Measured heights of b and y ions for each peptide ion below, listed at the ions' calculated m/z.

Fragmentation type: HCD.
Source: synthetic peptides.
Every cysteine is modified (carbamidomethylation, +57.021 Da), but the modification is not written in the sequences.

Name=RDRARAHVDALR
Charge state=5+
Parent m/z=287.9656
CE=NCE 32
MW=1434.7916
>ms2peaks
175.119(100) [y1],
214.622(6) [b3++],
219.130(11) [b5+++],
242.809(4) [b6+++],
272.135(14) [b2],
288.203(83) [y2],
288.495(77) [b7+++],
321.518(7) [b8+++],
328.191(7) [b5++],
355.701(11) [y6++],
359.240(40) [y3],
359.860(36) [b9+++],
363.710(46) [b6++],
432.239(21) [b7++],
474.267(24) [y4]

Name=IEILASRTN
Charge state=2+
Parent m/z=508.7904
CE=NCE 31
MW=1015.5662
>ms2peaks
133.061(2) [y1],
234.108(2) [y2],
243.134(100) [b2],
331.185(2) [y6++],
356.218(26) [b3],
387.727(3) [y7++],
390.210(4) [y3],
469.302(2) [b4],
477.242(23) [y4],
548.279(72) [y5],
661.363(68) [y6],
774.447(73) [y7],
783.472(2) [b7],
903.489(16) [y8]

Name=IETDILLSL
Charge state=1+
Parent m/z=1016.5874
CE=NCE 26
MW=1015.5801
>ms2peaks
219.134(3) [y2],
243.134(6) [b2],
332.218(1) [y3],
344.182(3) [b3],
445.302(3) [y4],
459.209(42) [b4],
558.386(2) [y5],
572.293(84) [b5],
685.377(100) [b6],
798.461(30) [b7],
885.493(9) [b8]

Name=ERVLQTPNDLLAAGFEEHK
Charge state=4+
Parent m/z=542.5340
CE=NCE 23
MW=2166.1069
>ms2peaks
147.113(1) [y1],
284.172(1) [y2],
313.685(14) [b5++],
345.166(1) [y5++],
364.208(20) [b6++],
373.677(2) [y6++],
385.219(2) [b3],
409.196(4) [y7++],
413.214(1) [y3],
444.714(3) [y8++],
480.909(53) [y13+++],
498.303(11) [b4],
501.256(7) [y9++],
514.591(6) [y14+++],
527.270(3) [b9++],
557.798(3) [y10++],
583.812(2) [b10++],
615.312(6) [y11++],
626.362(27) [b5],
640.354(2) [b11++],
672.333(9) [y12++],
674.341(1) [b18+++],
689.325(3) [y5],
720.859(100) [y13++],
727.410(21) [b6],
746.347(10) [y6],
771.383(19) [y14++],
817.384(8) [y7],
888.421(8) [y8],
1001.505(3) [y9]